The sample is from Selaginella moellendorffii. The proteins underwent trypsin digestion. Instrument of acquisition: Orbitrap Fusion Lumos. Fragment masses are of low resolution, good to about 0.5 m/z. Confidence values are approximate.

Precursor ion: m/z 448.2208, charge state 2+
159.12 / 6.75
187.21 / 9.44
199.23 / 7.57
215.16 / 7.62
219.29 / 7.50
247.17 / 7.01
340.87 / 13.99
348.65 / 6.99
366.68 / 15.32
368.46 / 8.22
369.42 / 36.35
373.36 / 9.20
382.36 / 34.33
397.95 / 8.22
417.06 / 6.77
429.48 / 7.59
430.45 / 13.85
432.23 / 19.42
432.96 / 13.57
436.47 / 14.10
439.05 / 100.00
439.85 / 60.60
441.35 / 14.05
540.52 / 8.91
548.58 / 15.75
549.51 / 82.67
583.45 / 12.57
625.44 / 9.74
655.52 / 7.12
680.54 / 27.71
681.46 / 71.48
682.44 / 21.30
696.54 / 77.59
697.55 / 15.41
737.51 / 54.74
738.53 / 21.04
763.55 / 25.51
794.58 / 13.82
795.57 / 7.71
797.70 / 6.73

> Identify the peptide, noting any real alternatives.
TGGPFGTMK
Assignment confidence: 99%

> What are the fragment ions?
439.05 prec-H2O^2, 737.51 y7, 369.42 y7^2, 680.54 y6, 738.53 y7 isotope, 436.47 y4, 340.87 y6^2, 794.58 y8, 583.45 y5, 397.95 y8^2, 795.57 y8 isotope, 199.23 b3-NH3, 159.12 b2